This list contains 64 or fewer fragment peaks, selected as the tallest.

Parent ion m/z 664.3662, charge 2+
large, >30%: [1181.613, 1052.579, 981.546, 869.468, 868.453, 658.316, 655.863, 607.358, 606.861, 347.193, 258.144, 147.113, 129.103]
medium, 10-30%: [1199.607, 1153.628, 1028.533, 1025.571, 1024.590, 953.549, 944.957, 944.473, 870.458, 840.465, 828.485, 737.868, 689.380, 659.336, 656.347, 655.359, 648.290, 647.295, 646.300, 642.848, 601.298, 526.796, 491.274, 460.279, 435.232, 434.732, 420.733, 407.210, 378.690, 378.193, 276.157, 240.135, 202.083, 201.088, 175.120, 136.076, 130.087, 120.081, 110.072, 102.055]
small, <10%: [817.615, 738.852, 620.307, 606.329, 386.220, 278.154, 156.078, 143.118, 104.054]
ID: DRDLTGPLLAEK (confident)
Monoisotopic mass: 1326.7143 Da; Precursor error: +2.6 ppm; Explained intensity: 67%; Cleavages seen: 9 of 11; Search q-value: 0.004; Order taken from the database: R2-L4
Identified fragments: {"147.11": "y(1)", "276.16": "y(2)", "347.19": "y(3)", "460.28": "y(4)", "828.49": "y(8)", "606.86": "y(11)(2+)", "601.30": "b(5)", "658.32": "b(6)", "378.19": "b(7)(2+)", "868.45": "b(8)", "434.73": "b(8)(2+)", "981.55": "b(9)", "491.27": "b(9)(2+)", "1052.58": "b(10)", "526.80": "b(10)(2+)", "1181.61": "b(11)", "129.10": "y(1)-H2O", "130.09": "y(1)-NH3", "258.14": "y(2)-H2O", "840.47": "a(8)", "953.55": "a(9)", "1024.59": "a(10)", "1153.63": "a(11)", "655.36": "precursor-H2O(2+)", "655.86": "precursor-NH3(2+)", "201.09": "int(AE)", "102.06": "imm E", "435.23": "b(8)(2+) 13C", "607.36": "y(11)(2+) 13C"}

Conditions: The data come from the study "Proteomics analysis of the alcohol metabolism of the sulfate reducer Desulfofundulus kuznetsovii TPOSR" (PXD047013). The sample was prepared from Desulfofundulus sp. TPOSR. Conditions of this sample: strain: TPOSR (DSM 110707); genome: GCF_011393055.1; material: cells; treatment: lactate (20 mM) as electron donor; time: mid-exponential phase. The digest was prepared with trypsin. Spectra were acquired by HCD fragmentation; the instrument was Orbitrap Exploris 480.